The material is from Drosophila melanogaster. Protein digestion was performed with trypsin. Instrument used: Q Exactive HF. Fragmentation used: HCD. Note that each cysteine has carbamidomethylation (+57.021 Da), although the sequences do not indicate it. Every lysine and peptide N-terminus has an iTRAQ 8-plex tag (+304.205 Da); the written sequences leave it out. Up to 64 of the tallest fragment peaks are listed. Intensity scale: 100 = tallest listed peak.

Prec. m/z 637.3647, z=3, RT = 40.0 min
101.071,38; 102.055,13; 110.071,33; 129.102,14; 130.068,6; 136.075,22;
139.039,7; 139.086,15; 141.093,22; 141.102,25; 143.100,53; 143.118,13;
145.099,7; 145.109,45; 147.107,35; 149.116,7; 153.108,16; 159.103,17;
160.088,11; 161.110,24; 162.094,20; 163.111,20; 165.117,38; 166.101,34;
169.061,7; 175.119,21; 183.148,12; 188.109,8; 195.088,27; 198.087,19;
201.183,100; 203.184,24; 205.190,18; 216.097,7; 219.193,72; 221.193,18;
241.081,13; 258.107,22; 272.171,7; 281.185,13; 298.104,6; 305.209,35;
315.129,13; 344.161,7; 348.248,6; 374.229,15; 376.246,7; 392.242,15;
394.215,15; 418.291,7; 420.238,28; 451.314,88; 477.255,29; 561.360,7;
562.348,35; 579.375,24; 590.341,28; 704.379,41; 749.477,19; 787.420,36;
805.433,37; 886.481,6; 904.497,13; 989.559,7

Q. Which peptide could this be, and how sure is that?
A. DGLNTVQEGLQK, 99%

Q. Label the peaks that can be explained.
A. immonium Q at 101.071, immonium E at 102.055, intact tag at 305.209, int. QEG at 315.129, a1 at 392.242, b1 at 420.238, y1 at 451.314, b2 at 477.255, y2-H2O at 561.360, a3 at 562.348, y2 at 579.375, b3 at 590.341, b4 at 704.379, y4 at 749.477, b5-H2O at 787.420, b5 at 805.433, b6-H2O at 886.481, b6 at 904.497, y6-NH3 at 989.559